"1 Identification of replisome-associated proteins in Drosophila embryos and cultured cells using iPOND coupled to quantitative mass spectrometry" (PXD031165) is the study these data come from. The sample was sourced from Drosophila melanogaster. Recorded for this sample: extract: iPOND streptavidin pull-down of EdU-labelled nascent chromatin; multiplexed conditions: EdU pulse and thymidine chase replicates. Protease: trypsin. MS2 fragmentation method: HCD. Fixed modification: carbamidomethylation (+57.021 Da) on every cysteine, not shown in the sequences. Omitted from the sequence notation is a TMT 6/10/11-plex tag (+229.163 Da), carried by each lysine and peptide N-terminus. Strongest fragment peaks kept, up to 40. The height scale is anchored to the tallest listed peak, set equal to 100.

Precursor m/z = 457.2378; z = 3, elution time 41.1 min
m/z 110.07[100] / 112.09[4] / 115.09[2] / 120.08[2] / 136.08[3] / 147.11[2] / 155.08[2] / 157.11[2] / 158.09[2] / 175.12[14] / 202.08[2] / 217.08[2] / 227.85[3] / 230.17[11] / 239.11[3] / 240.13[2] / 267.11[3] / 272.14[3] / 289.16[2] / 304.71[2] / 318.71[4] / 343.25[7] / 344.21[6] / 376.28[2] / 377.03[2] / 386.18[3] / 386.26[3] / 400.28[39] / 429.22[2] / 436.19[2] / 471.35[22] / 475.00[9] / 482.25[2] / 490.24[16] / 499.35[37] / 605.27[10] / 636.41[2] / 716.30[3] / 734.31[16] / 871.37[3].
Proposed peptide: LGVHEDSNNR
Estimated confidence: 99%
Could also be: none found
PTMs: only the fixed ones
Formula: C53[13C]4H93N18[15N]O20
Calculated monoisotopic mass: 1368.6949 Da
Share of listed intensity explained: 87%
Backbone bonds with an ion: 8 of 9
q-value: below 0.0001
Protein's organism: Drosophila melanogaster
Observed mass: 1368.692 Da
Order taken from the database: S7-N8
Assignments: {"175.12": "y_1 +R", "289.16": "y_2 +N", "490.24": "y_4 +SN", "605.27": "y_5 +D", "734.31": "y_6 +E", "871.37": "y_7 +H", "436.19": "y_7 2+", "343.25": "b_1 +L", "400.28": "b_2 +G", "499.35": "b_3 +V", "636.41": "b_4 +H", "318.71": "b_4 2+", "157.11": "y_1-H2O", "158.09": "y_1-NH3", "272.14": "y_2-NH3", "386.18": "y_3-NH3", "716.30": "y_6-H2O", "471.35": "a_3", "202.08": "int(SN)", "239.11": "int(HE-CO)", "267.11": "int(HE)", "110.07": "immonium H", "112.09": "immonium R-NH3", "230.17": "intact tag"}